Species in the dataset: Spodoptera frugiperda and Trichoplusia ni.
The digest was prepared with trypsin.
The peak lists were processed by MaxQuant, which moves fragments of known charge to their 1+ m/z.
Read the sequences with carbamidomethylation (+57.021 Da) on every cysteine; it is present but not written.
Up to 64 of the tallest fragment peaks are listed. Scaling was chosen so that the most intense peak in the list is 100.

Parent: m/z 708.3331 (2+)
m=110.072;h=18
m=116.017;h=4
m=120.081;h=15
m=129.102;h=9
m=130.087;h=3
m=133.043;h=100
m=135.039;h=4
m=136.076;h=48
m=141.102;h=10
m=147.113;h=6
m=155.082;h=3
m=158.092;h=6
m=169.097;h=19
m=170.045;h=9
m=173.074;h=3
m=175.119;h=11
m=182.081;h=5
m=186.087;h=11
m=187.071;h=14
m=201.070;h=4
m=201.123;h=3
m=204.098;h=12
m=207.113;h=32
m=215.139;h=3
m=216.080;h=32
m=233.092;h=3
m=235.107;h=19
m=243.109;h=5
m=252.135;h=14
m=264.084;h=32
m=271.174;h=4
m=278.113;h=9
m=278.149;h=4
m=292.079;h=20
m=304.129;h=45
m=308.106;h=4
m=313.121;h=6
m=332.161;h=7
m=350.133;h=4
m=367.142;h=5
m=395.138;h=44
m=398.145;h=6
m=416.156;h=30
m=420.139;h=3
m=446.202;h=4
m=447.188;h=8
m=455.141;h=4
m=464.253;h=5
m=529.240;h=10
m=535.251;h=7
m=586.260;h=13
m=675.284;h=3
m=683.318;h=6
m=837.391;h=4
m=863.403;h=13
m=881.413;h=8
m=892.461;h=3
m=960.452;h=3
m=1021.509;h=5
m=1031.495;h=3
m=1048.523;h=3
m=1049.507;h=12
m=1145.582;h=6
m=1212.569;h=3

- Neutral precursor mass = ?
  Mass (neutral) 1414.652 Da, computed as (m/z − 1.00728) × 2.

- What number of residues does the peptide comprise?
  Residues: 13.

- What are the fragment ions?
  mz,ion
136.076,imm. Y
416.156,b3
110.072,imm. H
187.071,y2-NH3
252.135,internal GPP
586.260,b5
863.403,b8-H2O
204.098,y2
1049.507,b10
186.087,y2-H2O
529.240,b4
881.413,b8
535.251,y5
332.161,internal PAY
398.145,b3-H2O
683.318,b6
1021.509,a10
464.253,internal PPTPA
350.133,y3-NH3
446.202,internal PAYN
960.452,b9-H2O
1031.495,b10-H2O
1212.569,b11

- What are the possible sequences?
  1. DYHLGPPTPAYNA	99%

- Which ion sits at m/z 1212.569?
  It is b11 at m/z 1212.569: the first 11 residues (DYHLGPPTPAY), charge 1+.